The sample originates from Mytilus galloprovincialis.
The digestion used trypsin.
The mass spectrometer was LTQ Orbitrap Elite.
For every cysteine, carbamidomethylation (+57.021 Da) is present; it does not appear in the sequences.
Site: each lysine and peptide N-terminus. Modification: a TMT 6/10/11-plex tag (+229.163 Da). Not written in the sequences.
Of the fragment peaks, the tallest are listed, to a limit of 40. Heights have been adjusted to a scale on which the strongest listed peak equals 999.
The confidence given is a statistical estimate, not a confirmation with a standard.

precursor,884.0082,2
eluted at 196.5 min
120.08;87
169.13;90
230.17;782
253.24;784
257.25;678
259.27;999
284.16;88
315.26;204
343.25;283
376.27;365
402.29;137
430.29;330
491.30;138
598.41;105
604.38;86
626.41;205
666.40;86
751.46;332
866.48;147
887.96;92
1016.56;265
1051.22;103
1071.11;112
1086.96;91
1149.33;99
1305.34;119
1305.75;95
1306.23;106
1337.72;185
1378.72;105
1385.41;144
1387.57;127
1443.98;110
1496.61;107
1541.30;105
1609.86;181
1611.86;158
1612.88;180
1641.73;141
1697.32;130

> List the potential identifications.
- LSPVFQDFLDK	almost certain, 99%

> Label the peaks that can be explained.
376.27 → y1
491.30 → y2
604.38 → y3
751.46 → y4
866.48 → y5
1337.72 → y9
343.25 → b1
430.29 → b2
626.41 → b4
1016.56 → b7
315.26 → a1
402.29 → a2
598.41 → a4
284.16 → int SPV
120.08 → Imm-F
230.17 → cleaved tag

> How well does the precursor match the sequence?
That is an error of -0.1 ppm, since the calculated m/z is 884.0083.

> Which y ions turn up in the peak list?
y1, y2, y3, y4, y5 and y9.

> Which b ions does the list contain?
b1, b2, b4 and b7.

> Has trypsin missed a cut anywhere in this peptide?
The peptide contains none.